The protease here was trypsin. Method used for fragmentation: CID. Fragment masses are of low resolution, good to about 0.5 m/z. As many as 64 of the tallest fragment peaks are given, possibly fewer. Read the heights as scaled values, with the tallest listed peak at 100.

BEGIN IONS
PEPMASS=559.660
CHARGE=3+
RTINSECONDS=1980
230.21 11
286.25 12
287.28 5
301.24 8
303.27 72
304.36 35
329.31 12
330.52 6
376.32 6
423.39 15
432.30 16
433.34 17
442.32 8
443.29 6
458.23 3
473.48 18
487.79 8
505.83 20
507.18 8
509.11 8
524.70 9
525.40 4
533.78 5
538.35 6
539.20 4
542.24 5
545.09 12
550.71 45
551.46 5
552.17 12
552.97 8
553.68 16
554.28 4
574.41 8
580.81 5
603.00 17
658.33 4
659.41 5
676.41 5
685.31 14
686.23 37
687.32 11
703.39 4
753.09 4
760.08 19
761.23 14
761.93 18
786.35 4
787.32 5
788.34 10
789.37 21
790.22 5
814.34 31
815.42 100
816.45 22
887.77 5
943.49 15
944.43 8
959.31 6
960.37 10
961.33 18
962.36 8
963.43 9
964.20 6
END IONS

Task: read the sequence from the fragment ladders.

Precursor m/z 559.660, charge 3+, neutral mass 1675.958 Da.

From the C-terminus, the y series, with water plus one proton (19.018) as its origin:
y1 376.32: +357.30 = K(+229.16)
y2 473.48: +97.16 = P
y3 574.41: +100.93 = T
y4 703.39: +128.98 = E
y6 961.33: +257.94 = tentatively E + E
MH+ exceeds the last y ion by 715.64, corresponding to possibly E + K(+229.16), after taking off the terminal +229.16 (order not shown)

Putting the steps together: [gap 715.64][gap 257.94]ETPK[TMT6plex]. This is not a full sequence.

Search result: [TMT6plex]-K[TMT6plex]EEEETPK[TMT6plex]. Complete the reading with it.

715.64 Da is [TMT6plex]-K[TMT6plex]E, whose residues add up to 715.463.
257.94 Da is EE, whose residues add up to 258.085.
Calculated mass 1675.960 Da; observed 1675.958 Da.

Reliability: almost certain, 98%
Peak labels:
m/z 376.32: y1
m/z 473.48: y2
m/z 574.41: y3
m/z 703.39: y4
m/z 961.33: y6
m/z 423.39: b3 2+
m/z 487.79: b4 2+
m/z 552.17: b5 2+
m/z 603.00: b6 2+
m/z 553.68: p-H2O 3+
m/z 962.36: y6 isotope